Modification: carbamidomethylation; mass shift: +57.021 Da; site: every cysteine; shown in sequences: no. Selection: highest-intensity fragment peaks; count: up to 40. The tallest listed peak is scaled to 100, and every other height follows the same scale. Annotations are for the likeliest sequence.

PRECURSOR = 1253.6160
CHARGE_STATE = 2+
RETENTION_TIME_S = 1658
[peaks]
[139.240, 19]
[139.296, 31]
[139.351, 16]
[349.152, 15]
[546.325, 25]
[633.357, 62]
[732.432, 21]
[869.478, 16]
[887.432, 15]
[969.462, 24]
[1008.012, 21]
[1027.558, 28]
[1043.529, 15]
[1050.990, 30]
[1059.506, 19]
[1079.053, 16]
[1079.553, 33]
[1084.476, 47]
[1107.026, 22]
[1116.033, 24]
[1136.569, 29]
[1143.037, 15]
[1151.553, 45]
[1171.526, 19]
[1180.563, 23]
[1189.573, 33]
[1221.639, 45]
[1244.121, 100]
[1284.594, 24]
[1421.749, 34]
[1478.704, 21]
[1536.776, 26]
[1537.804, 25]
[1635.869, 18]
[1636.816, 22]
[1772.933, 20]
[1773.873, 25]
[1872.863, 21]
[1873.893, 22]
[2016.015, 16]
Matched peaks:
349.152 → b3
546.325 → y6
633.357 → y7
732.432 → y8
869.478 → y9
969.462 → b10
1008.012 → y21 2+
1027.558 → y11
1043.529 → y22 2+
1050.990 → b22-NH3 2+
1059.506 → b22 2+
1079.053 → y23 2+
1079.553 → y23 2+ isotope
1084.476 → b11
1107.026 → b23-H2O 2+
1116.033 → b23 2+
1143.037 → b24-NH3 2+
1151.553 → b24 2+
1171.526 → b12
1221.639 → y13
1244.121 → precursor-H2O 2+
1284.594 → b13
1421.749 → y15
1478.704 → b15
1536.776 → y16
1635.869 → y17
1772.933 → y18
1872.863 → b19
Candidates:
1) AYNAAGGQHVDSIGHGTHVSGTIAGK at M+1	high
Modifications: none
Formula: C106H165N35O36
Monoisotopic mass: 2504.2156 Da
Bonds covered: 17 of 25
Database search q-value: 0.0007
Source protein: Alkaline protease 1 (alp1, P12547)
Order taken from the database: A1-N3, G6-Q8, G14-H15, G16-T17, G21-T22, G25-K26

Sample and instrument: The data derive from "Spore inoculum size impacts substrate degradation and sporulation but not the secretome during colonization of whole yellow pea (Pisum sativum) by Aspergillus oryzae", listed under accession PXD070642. Organisms in this study: Lathyrus oleraceus and Aspergillus oryzae RIB40. Sample conditions: material: aqueous extract of colonized pea; time: 7 days; medium: whole yellow pea (solid-state fermentation). Protease used: trypsin. The mass spectrometer was Orbitrap Exploris 480.